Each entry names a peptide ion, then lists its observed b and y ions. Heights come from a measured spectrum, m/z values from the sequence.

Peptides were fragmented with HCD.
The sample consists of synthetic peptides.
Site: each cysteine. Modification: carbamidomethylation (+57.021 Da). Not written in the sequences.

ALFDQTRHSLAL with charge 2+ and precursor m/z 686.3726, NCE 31
mz 132.102 intensity 8 <y1>
mz 185.128 intensity 34 <b2>
mz 203.139 intensity 15 <y2>
mz 332.197 intensity 5 <b3>
mz 447.224 intensity 4 <b4>
mz 463.264 intensity 5 <y8++>
mz 485.249 intensity 25 <b8++>
mz 520.778 intensity 6 <y9++>
mz 528.765 intensity 100 <b9++>
mz 540.314 intensity 7 <y5>
mz 585.307 intensity 63 <b10++>
mz 594.312 intensity 37 <y10++>
mz 620.825 intensity 57 <b11++>
mz 650.854 intensity 11 <y11++>
mz 696.415 intensity 13 <y6>
mz 797.463 intensity 22 <y7>
mz 832.431 intensity 20 <b7>
mz 925.521 intensity 19 <y8>
mz 969.490 intensity 15 <b8>
mz 1040.548 intensity 43 <y9>
mz 1056.522 intensity 13 <b9>
mz 1169.606 intensity 5 <b10>
mz 1187.617 intensity 39 <y10>

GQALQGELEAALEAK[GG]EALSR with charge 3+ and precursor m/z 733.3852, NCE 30
mz 175.119 intensity 10 <y1>
mz 186.087 intensity 83 <b2>
mz 257.124 intensity 100 <b3>
mz 262.151 intensity 21 <y2>
mz 370.208 intensity 19 <b4>
mz 375.235 intensity 13 <y3>
mz 409.230 intensity 4 <y6++>
mz 444.749 intensity 7 <y7++>
mz 446.272 intensity 16 <y4>
mz 498.267 intensity 8 <b5>
mz 509.270 intensity 5 <y8++>
mz 555.289 intensity 3 <b6>
mz 565.812 intensity 8 <y9++>
mz 575.315 intensity 29 <y5>
mz 601.330 intensity 5 <y10++>
mz 636.849 intensity 10 <y11++>
mz 701.370 intensity 13 <y12++>
mz 757.912 intensity 15 <y13++>
mz 812.420 intensity 8 <b15++>
mz 817.453 intensity 28 <y6>
mz 822.434 intensity 11 <y14++>
mz 850.944 intensity 67 <y15++>
mz 888.490 intensity 41 <y7>
mz 914.974 intensity 44 <y16++>
mz 926.458 intensity 2 <b9>
mz 971.516 intensity 34 <y17++>
mz 1007.034 intensity 32 <y18++>
mz 1017.532 intensity 51 <y8>
mz 1068.532 intensity 4 <b11>
mz 1130.616 intensity 36 <y9>
mz 1201.654 intensity 30 <y10>
mz 1272.691 intensity 25 <y11>
mz 1401.733 intensity 13 <y12>
mz 1514.817 intensity 7 <y13>
mz 1700.881 intensity 2 <y15>

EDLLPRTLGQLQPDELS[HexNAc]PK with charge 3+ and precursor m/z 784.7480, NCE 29
mz 244.166 intensity 30 <y2>
mz 245.077 intensity 34 <b2>
mz 358.161 intensity 68 <b3>
mz 471.245 intensity 9 <b4>
mz 494.745 intensity 36 <y7++>
mz 562.309 intensity 29 <b10++>
mz 938.531 intensity 8 <b8>
mz 941.499 intensity 28 <y15++>
mz 988.483 intensity 100 <y7>
mz 1123.611 intensity 29 <b10>
mz 1236.695 intensity 21 <b11>
mz 1364.753 intensity 29 <b12>